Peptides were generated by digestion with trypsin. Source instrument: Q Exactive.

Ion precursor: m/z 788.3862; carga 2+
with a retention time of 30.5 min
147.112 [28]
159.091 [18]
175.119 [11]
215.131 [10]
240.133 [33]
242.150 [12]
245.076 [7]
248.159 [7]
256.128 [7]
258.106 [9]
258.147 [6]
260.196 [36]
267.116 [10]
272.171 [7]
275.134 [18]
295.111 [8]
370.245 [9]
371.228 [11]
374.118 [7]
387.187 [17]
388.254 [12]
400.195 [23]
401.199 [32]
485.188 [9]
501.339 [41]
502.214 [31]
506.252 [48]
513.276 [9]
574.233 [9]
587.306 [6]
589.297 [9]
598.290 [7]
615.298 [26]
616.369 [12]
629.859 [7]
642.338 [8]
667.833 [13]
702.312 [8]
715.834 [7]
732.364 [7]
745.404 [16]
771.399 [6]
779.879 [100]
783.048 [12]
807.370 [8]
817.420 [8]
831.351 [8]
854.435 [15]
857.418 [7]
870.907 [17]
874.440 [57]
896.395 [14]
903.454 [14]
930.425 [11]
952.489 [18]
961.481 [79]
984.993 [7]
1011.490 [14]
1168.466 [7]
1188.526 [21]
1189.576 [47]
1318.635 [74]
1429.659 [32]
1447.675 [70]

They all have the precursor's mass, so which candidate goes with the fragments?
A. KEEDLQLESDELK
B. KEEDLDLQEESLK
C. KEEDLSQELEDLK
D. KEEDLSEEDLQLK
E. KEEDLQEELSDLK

Which one? D, KEEDLSEEDLQLK. b and y ions with a match: 11 for A, 11 for B, 12 for C, 17 for D and 11 for E.

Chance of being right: 90%
What each peak is: 779.879: precursor-NH3²⁺, 961.481: y8, 1318.635: y11, 1447.675: y12, 874.440: y7, 1189.576: y10, 501.339: y4, 260.196: y2, 240.133: b2-H2O, 1429.659: b12, 502.214: b4, 147.112: y1, 615.298: b5, 1188.526: b10, 387.187: b3, 745.404: y6, 388.254: y3, 242.150: internal LQ, 616.369: y5, 371.228: y3-NH3, 485.188: b4-NH3, 370.245: y3-H2O, 857.418: y7-NH3, 374.118: internal EED, 715.834: y12-NH3²⁺, 245.076: internal ED, 258.147: b2, 587.306: a5